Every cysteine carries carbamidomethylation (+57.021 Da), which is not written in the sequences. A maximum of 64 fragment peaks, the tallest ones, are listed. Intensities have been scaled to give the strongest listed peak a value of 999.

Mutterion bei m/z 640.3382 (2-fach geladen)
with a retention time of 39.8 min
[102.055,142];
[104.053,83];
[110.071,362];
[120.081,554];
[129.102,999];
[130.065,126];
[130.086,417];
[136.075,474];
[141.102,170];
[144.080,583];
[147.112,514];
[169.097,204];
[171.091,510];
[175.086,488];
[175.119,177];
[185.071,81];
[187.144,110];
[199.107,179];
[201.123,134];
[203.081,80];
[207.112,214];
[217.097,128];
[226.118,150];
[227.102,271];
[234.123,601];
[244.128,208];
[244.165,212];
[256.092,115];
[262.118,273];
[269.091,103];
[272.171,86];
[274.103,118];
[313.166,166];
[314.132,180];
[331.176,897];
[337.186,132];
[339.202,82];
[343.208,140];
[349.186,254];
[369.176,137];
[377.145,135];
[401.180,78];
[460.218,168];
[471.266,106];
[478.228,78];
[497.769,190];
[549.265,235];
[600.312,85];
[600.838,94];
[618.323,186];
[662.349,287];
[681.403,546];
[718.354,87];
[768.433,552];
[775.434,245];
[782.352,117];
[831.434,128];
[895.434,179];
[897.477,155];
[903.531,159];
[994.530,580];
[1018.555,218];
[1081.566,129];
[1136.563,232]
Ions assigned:
- 147.11: y1 +K
- 349.19: y2 +W[Oxidation]
- 478.23: y3 +E
- 549.27: y4 +A
- 662.35: y5 +L
- 775.43: y6 +I
- 903.53: y7 +K
- 1018.56: y8 +D
- 262.12: b2 +NF
- 377.15: b3 +D
- 618.32: b5 +KI
- 129.10: y1-H2O
- 130.09: y1-NH3
- 331.18: y2-H2O
- 460.22: y3-H2O
- 600.31: b5-H2O
- 234.12: a2
- 102.06: immonium E
- 120.08: immonium F
First choice: NFDKILAEW[Oxidation]K
Confidence: 90%
PTMs: oxidation on W9; Chemical formula: C60H90N14O17; Intensity explained: 41%; Bonds covered: 8 of 9; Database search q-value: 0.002

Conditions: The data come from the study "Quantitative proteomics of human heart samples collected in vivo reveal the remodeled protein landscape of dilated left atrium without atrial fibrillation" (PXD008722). The sample under study is from Homo sapiens. The sample: material: right atrium biopsy; clinical group: mitral valve regurgitation; fraction: 3. Proteins were cut into peptides with trypsin. Fragment spectra were generated by HCD and measured on Q Exactive.